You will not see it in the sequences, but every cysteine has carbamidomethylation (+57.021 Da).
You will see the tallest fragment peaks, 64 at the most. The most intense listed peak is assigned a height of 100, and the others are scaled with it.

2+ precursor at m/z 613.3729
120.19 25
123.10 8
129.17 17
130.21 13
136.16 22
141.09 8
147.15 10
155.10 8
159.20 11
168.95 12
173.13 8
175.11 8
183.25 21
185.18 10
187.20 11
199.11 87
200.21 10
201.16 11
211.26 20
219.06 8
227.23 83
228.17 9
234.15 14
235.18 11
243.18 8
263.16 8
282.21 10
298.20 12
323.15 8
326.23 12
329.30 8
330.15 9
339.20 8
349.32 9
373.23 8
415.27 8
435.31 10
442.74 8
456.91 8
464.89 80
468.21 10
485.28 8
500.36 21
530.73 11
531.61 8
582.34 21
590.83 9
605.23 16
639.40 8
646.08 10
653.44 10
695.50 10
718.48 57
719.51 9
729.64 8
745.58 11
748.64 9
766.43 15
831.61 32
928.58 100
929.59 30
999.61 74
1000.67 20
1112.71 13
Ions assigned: 147.15 y1 | 234.15 y2 | 718.48 y6 | 831.61 y7 | 928.58 y8 | 464.89 y8^2 | 999.61 y9 | 500.36 y9^2 | 1112.71 y10 | 227.23 b2 | 298.20 b3 | 129.17 y1-H2O | 329.30 y3-H2O | 199.11 a2 | 719.51 y6 M+1 | 929.59 y8 M+1 | 1000.67 y9 M+1
Potential peptides: {"ILAPILEEISK": 0.99}
Mods: none | Chemical formula: C57H100N12O17 | Error: -1.4 ppm | Share of listed intensity explained: 57%

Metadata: Sampled organism(s): Buchnera aphidicola str. APS (Acyrthosiphon pisum). Sample conditions: strain: APS (symbiont of Acyrthosiphon pisum); material: Buchnera cells isolated from pea aphids; host: Acyrthosiphon pisum line LSR1, 4th instar. Enzymatic digestion was performed using trypsin. Note that the instrument was Orbitrap Fusion. Low-resolution MS/MS; allow 0.5 m/z on fragment masses.